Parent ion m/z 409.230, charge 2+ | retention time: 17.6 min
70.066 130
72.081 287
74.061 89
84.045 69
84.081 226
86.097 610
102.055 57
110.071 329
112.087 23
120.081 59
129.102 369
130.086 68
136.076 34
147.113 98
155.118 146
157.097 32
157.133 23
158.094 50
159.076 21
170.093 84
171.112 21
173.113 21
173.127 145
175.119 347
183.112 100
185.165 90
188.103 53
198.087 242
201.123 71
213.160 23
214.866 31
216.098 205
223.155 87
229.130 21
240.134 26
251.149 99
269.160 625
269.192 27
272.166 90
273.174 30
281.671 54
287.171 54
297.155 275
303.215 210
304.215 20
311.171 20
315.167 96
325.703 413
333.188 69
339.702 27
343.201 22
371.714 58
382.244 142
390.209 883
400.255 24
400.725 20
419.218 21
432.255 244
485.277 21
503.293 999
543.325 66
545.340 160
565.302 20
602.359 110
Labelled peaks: 503.293: y5, 390.209: y4, 86.097: L/I immonium, 175.119: y1, 72.081: V immonium, 297.155: b4-H2O, 198.087: b3-H2O, 216.098: b3, 173.127: int(TV-CO), 602.359: y6, 183.112: int(TV-H2O), 315.167: b4, 185.165: int(VI-CO), 74.061: T immonium, 201.123: int(TV), 333.188: y3, 371.714: y8-H2O 2+, 287.171: a4, 188.103: a3, 158.094: y1-NH3, 112.087: R-NH3 immonium, 213.160: int(VI), 343.201: y7-H2O 2+, 171.112: int(IG), 229.130: y2-NH3, 159.076: int(GT)
Peptide matches:
1) GGTVIGSAR (confidence 99%)
Mods: none
Molecular formula: C33H60N12O12
Explained intensity: 54%
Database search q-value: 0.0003
From protein: ATP-dependent 6-phosphofructokinase (100115310, A0A7M7HAR5)
Protein positions: 83-91
Taxon: Nasonia vitripennis
Observed mass: 816.445 Da

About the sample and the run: organism=Nasonia vitripennis. Proteins were proteolysed with trypsin. Measurements were performed with Q Exactive HF as the instrument.